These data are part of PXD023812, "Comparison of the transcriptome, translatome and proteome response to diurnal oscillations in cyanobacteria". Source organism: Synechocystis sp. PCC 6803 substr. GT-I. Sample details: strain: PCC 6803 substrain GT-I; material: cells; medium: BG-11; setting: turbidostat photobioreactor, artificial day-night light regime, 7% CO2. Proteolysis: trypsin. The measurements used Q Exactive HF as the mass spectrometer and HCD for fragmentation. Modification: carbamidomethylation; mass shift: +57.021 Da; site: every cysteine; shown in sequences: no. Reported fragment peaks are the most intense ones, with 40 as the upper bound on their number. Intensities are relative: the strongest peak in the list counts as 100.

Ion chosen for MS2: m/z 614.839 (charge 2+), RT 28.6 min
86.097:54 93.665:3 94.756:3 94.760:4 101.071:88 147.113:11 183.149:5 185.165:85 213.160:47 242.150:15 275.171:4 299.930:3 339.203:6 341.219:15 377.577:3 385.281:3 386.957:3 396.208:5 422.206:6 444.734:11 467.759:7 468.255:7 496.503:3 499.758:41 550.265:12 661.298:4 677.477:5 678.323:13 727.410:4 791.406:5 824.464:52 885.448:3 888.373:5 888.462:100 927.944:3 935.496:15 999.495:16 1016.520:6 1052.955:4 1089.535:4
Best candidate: VIQPLQQM[+15.9949]GAK 99%
PTMs: oxidation on M8
Chemical formula: C53H93N15O16S
Calculated monoisotopic mass: 1227.6645 Da
Matched intensity: 81%
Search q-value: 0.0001
Organism: Synechocystis sp.
Measured neutral mass: 1227.663 Da
Order not shown by the fragments: V1-I2, G9-A10
Explained peaks: imm(L/I) (86.097); imm(Q) (101.071); y(1) (147.113); a(2) (185.165); b(2) (213.160); internal-IQ (242.150); y(3) (275.171); internal-IQP (339.203); b(3) (341.219); y(7)^2 (396.208); y(4) (422.206); y(8)^2 (444.734); y(5) (550.265); y(6)-NH3 (661.298); y(6) (678.323); y(7)-CH4SO (727.410); y(7) (791.406); y(8)-CH4SO (824.464); y(8) (888.462); y(9)-NH3 (999.495); y(9) (1016.520)